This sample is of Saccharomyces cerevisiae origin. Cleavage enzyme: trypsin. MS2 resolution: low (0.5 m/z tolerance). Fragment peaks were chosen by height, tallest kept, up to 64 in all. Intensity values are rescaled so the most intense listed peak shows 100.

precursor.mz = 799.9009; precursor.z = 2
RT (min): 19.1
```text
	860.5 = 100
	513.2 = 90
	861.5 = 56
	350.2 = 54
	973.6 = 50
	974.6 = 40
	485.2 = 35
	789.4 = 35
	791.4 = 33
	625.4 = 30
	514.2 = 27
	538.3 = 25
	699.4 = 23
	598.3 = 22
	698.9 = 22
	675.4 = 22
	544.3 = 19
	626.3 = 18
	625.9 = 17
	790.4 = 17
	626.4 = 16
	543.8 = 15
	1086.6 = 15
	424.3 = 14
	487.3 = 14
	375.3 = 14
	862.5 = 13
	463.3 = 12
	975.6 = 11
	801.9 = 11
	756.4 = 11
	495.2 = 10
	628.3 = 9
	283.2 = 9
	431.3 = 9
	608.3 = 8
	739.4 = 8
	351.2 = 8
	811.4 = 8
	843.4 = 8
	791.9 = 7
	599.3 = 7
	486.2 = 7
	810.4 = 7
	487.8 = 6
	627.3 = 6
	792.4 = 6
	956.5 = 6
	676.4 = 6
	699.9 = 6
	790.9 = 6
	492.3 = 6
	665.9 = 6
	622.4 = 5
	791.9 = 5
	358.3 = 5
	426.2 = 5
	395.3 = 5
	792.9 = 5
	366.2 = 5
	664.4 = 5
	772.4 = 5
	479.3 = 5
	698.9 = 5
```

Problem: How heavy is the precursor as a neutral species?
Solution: From (m/z − 1.00728) × 2 we get 1597.787 Da.

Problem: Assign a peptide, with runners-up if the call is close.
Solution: {"SDFYILANHYLSR": 0.99}

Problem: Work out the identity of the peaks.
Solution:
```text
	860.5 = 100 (y7)
	513.2 = 90 (b4)
	861.5 = 56 (y7 M+1)
	350.2 = 54 (b3)
	973.6 = 50 (y8)
	974.6 = 40 (y8 M+1)
	485.2 = 35 (a4)
	789.4 = 35 (y6)
	791.4 = 33 (?)
	625.4 = 30 (y10 2+)
	514.2 = 27 (b4 M+1)
	538.3 = 25 (y4)
	699.4 = 23 (?)
	598.3 = 22 (a5)
	698.9 = 22 (y11 2+)
	675.4 = 22 (y5)
	544.3 = 19 (?)
	626.3 = 18 (b5)
	625.9 = 17 (?)
	790.4 = 17 (y6 M+1)
	626.4 = 16 (?)
	543.8 = 15 (y9 2+)
	1086.6 = 15 (y9)
	424.3 = 14 (?)
	487.3 = 14 (y8 2+)
	375.3 = 14 (y3)
	862.5 = 13 (?)
	463.3 = 12 (?)
	975.6 = 11 (?)
	801.9 = 11 (?)
	756.4 = 11 (y12 2+)
	495.2 = 10 (b4-H2O)
	628.3 = 9 (?)
	283.2 = 9 (?)
	431.3 = 9 (?)
	608.3 = 8 (b5-H2O)
	739.4 = 8 (b6)
	351.2 = 8 (b3 M+1)
	811.4 = 8 (?)
	843.4 = 8 (y7-NH3)
	791.9 = 7 (?)
	599.3 = 7 (?)
	486.2 = 7 (?)
	810.4 = 7 (b7)
	487.8 = 6 (?)
	627.3 = 6 (?)
	792.4 = 6 (?)
	956.5 = 6 (y8-NH3)
	676.4 = 6 (y5 M+1)
	699.9 = 6 (?)
	790.9 = 6 (parent-H2O 2+)
	492.3 = 6 (?)
	665.9 = 6 (?)
	622.4 = 5 (?)
	791.9 = 5 (?)
	358.3 = 5 (y3-NH3)
	426.2 = 5 (?)
	395.3 = 5 (y6 2+)
	792.9 = 5 (?)
	366.2 = 5 (?)
	664.4 = 5 (?)
	772.4 = 5 (y6-NH3)
	479.3 = 5 (?)
	698.9 = 5 (?)
```